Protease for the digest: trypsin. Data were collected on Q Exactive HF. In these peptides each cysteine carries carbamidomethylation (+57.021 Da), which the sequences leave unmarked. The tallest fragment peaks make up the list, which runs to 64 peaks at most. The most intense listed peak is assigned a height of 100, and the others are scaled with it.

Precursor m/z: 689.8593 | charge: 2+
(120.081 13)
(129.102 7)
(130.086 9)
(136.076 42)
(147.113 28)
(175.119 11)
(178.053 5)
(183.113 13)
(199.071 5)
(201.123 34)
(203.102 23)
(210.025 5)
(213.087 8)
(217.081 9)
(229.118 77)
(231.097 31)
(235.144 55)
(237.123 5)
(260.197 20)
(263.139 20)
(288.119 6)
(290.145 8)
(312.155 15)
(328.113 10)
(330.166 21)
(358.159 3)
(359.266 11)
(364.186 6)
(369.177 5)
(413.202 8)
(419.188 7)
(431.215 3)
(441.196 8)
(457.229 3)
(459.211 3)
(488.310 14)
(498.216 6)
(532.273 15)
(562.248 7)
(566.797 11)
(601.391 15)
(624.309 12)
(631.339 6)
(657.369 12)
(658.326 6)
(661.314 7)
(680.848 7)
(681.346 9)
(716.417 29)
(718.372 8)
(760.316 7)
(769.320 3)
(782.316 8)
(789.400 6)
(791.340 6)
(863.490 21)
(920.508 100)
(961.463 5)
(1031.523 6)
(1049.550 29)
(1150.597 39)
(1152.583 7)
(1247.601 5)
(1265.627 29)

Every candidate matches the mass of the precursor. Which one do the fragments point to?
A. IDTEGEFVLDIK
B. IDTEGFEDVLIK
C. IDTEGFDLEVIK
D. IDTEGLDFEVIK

Option: C; peptide: IDTEGFDLEVIK. Count the b and y ions that match: 11 for A, 11 for B, 14 for C and 12 for D.

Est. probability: 0.99
Interpreted peaks: 120.081: immonium F, 129.102: y1-H2O, 130.086: y1-NH3, 147.113: y1, 199.071: internal DT-H2O, 201.123: a2, 203.102: internal TE-CO, 213.087: internal TE-H2O, 217.081: internal DT, 229.118: b2, 231.097: internal TE, 260.197: y2, 288.119: internal TEG, 312.155: b3-H2O, 330.166: b3, 358.159: internal DLE, 359.266: y3, 431.215: a4, 441.196: b4-H2O, 457.229: internal DLEV, 459.211: b4, 488.310: y4, 498.216: b5-H2O, 566.797: y10-H2O++, 601.391: y5, 624.309: y11-H2O++, 680.848: prec-H2O++, 681.346: prec-NH3++, 716.417: y6, 760.316: b7-H2O, 863.490: y7, 920.508: y8, 1049.550: y9, 1150.597: y10, 1265.627: y11